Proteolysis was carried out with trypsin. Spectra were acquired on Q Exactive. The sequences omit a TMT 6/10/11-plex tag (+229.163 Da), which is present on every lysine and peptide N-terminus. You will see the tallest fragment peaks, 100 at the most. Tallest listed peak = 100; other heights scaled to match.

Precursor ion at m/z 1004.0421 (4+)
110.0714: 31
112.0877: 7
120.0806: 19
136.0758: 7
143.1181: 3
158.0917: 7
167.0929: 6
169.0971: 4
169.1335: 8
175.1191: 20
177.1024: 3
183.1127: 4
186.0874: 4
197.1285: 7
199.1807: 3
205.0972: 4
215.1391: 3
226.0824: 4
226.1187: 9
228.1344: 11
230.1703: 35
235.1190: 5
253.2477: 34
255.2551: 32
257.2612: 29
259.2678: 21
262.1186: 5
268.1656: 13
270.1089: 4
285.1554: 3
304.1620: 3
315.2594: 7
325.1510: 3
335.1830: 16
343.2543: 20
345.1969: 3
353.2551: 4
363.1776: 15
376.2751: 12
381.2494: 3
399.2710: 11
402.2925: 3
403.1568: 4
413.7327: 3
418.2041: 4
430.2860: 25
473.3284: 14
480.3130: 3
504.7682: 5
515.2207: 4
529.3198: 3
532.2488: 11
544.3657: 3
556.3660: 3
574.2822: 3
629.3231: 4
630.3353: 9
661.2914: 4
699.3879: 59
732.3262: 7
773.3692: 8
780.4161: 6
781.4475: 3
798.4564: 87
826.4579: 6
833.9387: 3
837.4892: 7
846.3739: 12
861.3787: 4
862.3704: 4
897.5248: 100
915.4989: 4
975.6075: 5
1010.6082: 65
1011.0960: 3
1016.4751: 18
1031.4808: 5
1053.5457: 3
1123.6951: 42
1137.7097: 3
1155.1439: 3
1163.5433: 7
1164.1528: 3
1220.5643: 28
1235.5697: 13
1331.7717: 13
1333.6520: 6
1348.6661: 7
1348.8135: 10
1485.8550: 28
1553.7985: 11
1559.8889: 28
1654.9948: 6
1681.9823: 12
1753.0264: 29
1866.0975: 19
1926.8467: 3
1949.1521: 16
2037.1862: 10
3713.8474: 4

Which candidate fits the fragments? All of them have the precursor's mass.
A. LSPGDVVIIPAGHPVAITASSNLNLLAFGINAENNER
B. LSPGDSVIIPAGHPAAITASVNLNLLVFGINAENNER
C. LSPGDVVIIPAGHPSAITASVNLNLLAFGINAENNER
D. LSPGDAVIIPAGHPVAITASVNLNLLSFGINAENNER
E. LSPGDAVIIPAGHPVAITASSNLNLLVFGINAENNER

A. b and y ion matches: 21 for A, 12 for B, 18 for C, 12 for D and 12 for E.

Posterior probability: 0.90
Fragment matches:
b7 897.5248
b6 798.4564
b8 1010.6082
b5 699.3879
b9 1123.6951
tag ion 230.1703
immonium H 110.0714
b16 1753.0264
b13 1485.8550
b2 430.2860
b1 343.2543
y1 175.1191
b17 1866.0975
immonium F 120.0806
y9 1016.4751
b18-H2O 1949.1521
PAGH internal 363.1776
PVA internal 268.1656
b15 1681.9823
y7 846.3739
y4 532.2488
NL internal 228.1344
b12 1348.8135
PAG internal 226.1187
PV-CO internal 169.1335
y10 1163.5433
immonium R-NH3 112.0877
PV internal 197.1285
y6 732.3262
a1 315.2594
y1-NH3 158.0917
HP internal 235.1190
FG internal 205.0972
y4-NH3 515.2207
PGD internal 270.1089
y3 418.2041
PA internal 169.0971
y5 661.2914
NA internal 186.0874
IT internal 215.1391
GIN internal 285.1554
a2 402.2925
FG-CO internal 177.1024
b22-NH3++ 1155.1439
PVAI internal 381.2494
y2 304.1620